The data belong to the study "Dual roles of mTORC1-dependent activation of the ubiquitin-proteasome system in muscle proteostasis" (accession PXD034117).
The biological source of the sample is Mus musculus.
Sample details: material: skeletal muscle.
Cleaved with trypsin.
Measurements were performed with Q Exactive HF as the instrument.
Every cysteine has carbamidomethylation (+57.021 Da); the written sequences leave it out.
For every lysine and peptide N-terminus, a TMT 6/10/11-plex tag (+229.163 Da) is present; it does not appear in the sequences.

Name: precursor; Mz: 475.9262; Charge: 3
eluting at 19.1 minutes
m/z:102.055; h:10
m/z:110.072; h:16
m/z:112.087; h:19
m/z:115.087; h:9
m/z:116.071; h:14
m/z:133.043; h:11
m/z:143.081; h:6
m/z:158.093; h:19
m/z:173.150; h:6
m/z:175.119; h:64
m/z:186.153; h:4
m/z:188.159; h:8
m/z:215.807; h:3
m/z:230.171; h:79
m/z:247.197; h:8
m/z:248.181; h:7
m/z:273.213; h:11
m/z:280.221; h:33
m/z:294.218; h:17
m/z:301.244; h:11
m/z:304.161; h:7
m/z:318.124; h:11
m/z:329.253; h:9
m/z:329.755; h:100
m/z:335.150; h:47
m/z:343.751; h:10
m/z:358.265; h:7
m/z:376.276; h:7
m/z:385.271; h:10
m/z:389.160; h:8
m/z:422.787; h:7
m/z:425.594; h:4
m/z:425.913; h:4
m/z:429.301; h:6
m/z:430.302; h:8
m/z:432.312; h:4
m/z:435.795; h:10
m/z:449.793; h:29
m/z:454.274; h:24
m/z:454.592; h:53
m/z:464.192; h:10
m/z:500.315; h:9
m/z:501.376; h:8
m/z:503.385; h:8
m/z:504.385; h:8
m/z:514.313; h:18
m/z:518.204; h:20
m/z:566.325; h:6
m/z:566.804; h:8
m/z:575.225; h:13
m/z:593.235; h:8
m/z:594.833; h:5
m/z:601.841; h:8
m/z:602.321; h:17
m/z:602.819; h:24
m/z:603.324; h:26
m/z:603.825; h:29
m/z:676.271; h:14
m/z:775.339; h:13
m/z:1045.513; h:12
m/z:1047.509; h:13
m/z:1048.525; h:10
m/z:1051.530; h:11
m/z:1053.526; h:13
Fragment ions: 102.055 (immonium E); 112.087 (immonium R-NH3); 133.043 (immonium C(cam)); 158.093 (y1-NH3); 175.119 (y1); 230.171 (whole tag); 294.218 (b1(2+)); 318.124 (y2-NH3); 335.150 (y2); 343.751 (b2(2+)); 454.592 (prec-CH4SO(3+)); 464.192 (y3); 575.225 (y4-H2O); 593.235 (y4); 676.271 (y5-CH4SO); 775.339 (y6-CH4SO)
Sequences that fit: {"KVM[Oxidation]EECR": "99%"}
Molecular formula: C53[13C]8H106N14[15N]2O18S2
Monoisotopic mass: 1424.7522 Da
Precursor error: +3.2 ppm
Share of listed intensity explained: 39%
Backbone bonds with an ion: 6 of 6
Source protein: Vesicle-associated membrane protein-associated protein B (Vapb, Q9QY76)
Taxon: Mus musculus
Observed mass: 1424.757 Da
Order taken from the database: none